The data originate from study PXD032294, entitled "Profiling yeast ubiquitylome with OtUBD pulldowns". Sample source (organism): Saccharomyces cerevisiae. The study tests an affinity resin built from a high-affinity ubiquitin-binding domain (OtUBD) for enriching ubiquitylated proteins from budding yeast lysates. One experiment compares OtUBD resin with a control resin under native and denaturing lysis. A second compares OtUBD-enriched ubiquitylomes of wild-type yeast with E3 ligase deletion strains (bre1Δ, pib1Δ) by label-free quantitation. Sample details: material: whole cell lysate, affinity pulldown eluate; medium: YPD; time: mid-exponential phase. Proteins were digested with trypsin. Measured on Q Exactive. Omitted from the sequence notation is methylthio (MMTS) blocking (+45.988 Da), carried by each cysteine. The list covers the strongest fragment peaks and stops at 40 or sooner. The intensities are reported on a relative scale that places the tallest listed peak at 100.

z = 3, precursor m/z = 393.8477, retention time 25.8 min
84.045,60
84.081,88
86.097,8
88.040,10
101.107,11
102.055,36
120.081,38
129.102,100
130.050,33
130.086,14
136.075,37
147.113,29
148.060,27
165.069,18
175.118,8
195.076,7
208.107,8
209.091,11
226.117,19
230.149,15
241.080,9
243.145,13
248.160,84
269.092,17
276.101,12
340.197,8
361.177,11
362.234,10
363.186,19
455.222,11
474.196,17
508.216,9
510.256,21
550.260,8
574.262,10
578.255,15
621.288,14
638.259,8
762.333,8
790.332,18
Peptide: KNPDYREEE (99%)
Modified residues: none
Molecular formula: C49H74N14O20
Monoisotopic mass: 1178.5204 Da
Bond coverage: 4 of 8
From protein: 26S proteasome regulatory subunit RPN1 (RPN1, P38764)
Protein positions: 985-993
Protein's organism: Saccharomyces cerevisiae
Precursor neutral mass: 1178.521 Da
Order not shown by the fragments: K1-N2, Y5-E8
Fragment matches: [(84.045, "imm. E-H2O"), (84.081, "imm. K-NH3"), (88.040, "imm. D"), (101.107, "a1"), (102.055, "imm. E"), (130.050, "y1-H2O"), (136.075, "imm. Y"), (148.060, "y1"), (226.117, "b2-NH3"), (243.145, "b2"), (340.197, "b3"), (455.222, "b4")]